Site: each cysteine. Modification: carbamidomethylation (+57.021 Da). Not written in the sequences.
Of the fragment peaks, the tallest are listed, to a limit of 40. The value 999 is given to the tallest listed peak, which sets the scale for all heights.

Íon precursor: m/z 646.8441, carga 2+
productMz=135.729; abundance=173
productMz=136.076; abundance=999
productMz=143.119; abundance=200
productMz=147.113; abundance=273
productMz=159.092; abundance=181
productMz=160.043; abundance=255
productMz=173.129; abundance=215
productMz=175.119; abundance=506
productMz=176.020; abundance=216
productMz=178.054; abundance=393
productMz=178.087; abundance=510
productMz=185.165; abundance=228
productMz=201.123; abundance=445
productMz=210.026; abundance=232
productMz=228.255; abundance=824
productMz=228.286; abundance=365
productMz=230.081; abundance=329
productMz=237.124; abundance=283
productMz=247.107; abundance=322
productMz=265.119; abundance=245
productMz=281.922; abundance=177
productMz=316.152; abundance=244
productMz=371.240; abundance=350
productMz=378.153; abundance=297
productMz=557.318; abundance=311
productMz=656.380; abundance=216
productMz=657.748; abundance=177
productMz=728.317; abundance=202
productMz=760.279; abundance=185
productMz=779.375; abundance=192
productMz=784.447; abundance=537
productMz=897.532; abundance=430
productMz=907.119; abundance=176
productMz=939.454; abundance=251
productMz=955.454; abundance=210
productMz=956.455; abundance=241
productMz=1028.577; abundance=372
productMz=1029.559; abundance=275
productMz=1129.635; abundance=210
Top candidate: YTMLQVWPVR
Estimated confidence: high, 99%
Precursor mass error: -0.8 ppm
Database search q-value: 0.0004
Residues the ladder does not order: P8-V9
Marked peaks:
imm(Y)	136.076
imm(W)	159.092
y1	175.119
a2	237.124
b2-18	247.107
b2	265.119
y3	371.240
b3-18	378.153
y4	557.318
y5	656.380
y6	784.447
y7	897.532
y8	1028.577
y9	1129.635

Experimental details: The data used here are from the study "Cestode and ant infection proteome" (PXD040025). The sample under study is from Temnothorax nylanderi. The proteins were cleaved with trypsin. Instrument = Q Exactive HF; fragmentation = HCD.